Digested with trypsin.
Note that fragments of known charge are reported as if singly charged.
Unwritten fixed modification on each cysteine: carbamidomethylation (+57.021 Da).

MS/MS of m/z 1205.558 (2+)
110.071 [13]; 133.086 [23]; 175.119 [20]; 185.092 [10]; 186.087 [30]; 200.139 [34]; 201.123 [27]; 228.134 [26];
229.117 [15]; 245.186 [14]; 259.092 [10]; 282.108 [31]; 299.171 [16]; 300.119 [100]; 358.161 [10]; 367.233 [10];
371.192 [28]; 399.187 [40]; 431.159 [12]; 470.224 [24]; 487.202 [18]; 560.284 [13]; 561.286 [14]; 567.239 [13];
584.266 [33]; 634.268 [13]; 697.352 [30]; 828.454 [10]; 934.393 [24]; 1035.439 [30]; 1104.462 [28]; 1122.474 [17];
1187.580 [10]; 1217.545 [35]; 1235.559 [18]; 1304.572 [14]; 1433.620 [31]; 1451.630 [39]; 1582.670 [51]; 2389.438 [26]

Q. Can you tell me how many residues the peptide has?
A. Its length is 21 residues.

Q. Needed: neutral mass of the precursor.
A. 2409.101 Da, calculated as (m/z − 1.00728) × 2.

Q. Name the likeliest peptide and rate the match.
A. DIEEFYHTSISEMPSDVANLI (very strong, 99%)

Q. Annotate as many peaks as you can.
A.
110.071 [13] [imm. H]; 133.086 [23] [unknown]; 175.119 [20] [unknown]; 185.092 [10] [int PS]; 186.087 [30] [int AN]; 200.139 [34] [int NL-CO]; 201.123 [27] [a2]; 228.134 [26] [int NL];
229.117 [15] [b2]; 245.186 [14] [y2]; 259.092 [10] [int EE]; 282.108 [31] [int PSD-H2O]; 299.171 [16] [int ANL]; 300.119 [100] [int PSD]; 358.161 [10] [b3]; 367.233 [10] [unknown];
371.192 [28] [unknown]; 399.187 [40] [int PSDV]; 431.159 [12] [int MPSD]; 470.224 [24] [int PSDVA]; 487.202 [18] [b4]; 560.284 [13] [unknown]; 561.286 [14] [unknown]; 567.239 [13] [unknown];
584.266 [33] [int PSDVAN]; 634.268 [13] [b5]; 697.352 [30] [unknown]; 828.454 [10] [unknown]; 934.393 [24] [b7]; 1035.439 [30] [b8]; 1104.462 [28] [b9-H2O]; 1122.474 [17] [b9];
1187.580 [10] [unknown]; 1217.545 [35] [b10-H2O]; 1235.559 [18] [b10]; 1304.572 [14] [b11-H2O]; 1433.620 [31] [b12-H2O]; 1451.630 [39] [b12]; 1582.670 [51] [b13]; 2389.438 [26] [unknown]

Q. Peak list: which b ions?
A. b2, b3, b4, b5, b7, b8, b9, b10, b12 and b13.

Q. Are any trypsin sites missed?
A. None.

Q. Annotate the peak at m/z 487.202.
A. m/z: 487.202 | Ion: b4 | Description: the first 4 residues (DIEE), charge 1+

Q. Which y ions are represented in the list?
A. y2.